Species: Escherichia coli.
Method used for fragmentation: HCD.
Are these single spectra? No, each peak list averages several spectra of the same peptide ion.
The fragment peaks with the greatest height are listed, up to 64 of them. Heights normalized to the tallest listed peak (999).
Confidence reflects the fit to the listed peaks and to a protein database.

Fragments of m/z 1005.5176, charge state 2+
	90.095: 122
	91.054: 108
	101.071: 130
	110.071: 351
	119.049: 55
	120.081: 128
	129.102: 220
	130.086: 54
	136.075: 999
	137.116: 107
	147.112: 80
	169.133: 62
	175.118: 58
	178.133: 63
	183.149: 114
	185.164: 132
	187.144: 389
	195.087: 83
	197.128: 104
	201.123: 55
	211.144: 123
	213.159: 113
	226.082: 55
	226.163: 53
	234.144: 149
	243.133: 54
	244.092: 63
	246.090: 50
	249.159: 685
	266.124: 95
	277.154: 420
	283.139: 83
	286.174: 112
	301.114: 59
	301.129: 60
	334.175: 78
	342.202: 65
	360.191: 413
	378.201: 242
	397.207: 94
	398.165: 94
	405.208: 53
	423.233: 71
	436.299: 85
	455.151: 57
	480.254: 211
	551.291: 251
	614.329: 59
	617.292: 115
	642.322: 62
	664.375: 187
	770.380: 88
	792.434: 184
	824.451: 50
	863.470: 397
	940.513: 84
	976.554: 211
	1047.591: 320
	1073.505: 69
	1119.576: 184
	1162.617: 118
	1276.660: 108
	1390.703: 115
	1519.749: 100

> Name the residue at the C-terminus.
Arginine, R.

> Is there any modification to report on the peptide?
Yes, it is modified: a heavy SILAC label on R18.

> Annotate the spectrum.
286.174 → y2
423.233 → y3
480.254 → y4
551.291 → y5
664.375 → y6
792.434 → y7
863.470 → y8
976.554 → y9
1047.591 → y10
1162.617 → y11
1276.660 → y12
1390.703 → y13
1519.749 → y14
277.154 → b2
378.201 → b3
360.191 → b3-H2O
249.159 → a2
195.087 → internal GH
226.082 → internal EN-H2O
243.133 → internal IE
244.092 → internal EN
266.124 → internal AGH
301.114 → internal NDA
101.071 → imm. Q
110.071 → imm. H
136.075 → imm. Y

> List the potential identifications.
#1 YITIENNDALAQLAGHTR(+10.01) | firm